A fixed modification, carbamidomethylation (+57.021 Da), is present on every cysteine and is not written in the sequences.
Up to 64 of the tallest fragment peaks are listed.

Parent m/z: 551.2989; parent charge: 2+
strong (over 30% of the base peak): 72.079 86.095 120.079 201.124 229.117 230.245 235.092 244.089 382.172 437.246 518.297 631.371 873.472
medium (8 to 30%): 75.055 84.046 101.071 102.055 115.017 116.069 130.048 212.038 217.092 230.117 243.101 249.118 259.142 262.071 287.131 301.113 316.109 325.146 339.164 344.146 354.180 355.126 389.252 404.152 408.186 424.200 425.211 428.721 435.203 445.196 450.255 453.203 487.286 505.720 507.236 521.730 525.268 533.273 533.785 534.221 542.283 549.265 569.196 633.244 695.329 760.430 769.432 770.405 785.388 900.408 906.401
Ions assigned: immonium V at 72.079 | immonium E-18 at 84.046 | immonium L/I at 86.095 | a1 at 102.055 | a2 at 201.124 | b2 at 229.117 | b3-18 at 325.146 | b4-18 at 382.172 | y3 at 389.252 | y8(2+) at 437.246 | b5-18 at 453.203 | y4 at 518.297 | p-18(2+) at 542.283 | y5 at 631.371 | b7-18 at 695.329 | y8 at 873.472
Sequence: EVNGALETIR [90%]
PTMs: none
Formula: C46H80N14O17
Mass error: +0.6 ppm
Matched intensity: 43%
Bond coverage: 4 of 9
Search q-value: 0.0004
Stretches of unproven order: E1-V2, N3-A5, T8-R10

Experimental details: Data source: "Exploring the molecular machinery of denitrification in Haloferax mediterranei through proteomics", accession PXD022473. The sample was obtained from Haloferax mediterranei ATCC 33500. Membrane pellet solubilised with Triton X-100, enriched by DEAE-Sepharose then Q-Sepharose; TCA precipitation, reduction, alkylation, trypsin in-solution digestion, C18 desalting; Agilent 1290 LC with AdvanceBio peptide mapping column, 6550 QTOF, positive ESI, Auto MS/MS top 20. Recorded for this sample: strain: R-4 (ATCC 33500); material: membrane fraction (detergent micelles); genotype: wild type; treatment: anaerobic with 50 mM nitrate (denitrifying); time: 6 days anaerobic incubation; medium: 20% salt water with 0.5% yeast extract; extract: Triton X-100 solubilised membrane proteins; method: reversed-phase peptide LC, positive ESI QTOF, Auto MS/MS. The protease here was trypsin. Dissociation method: CID.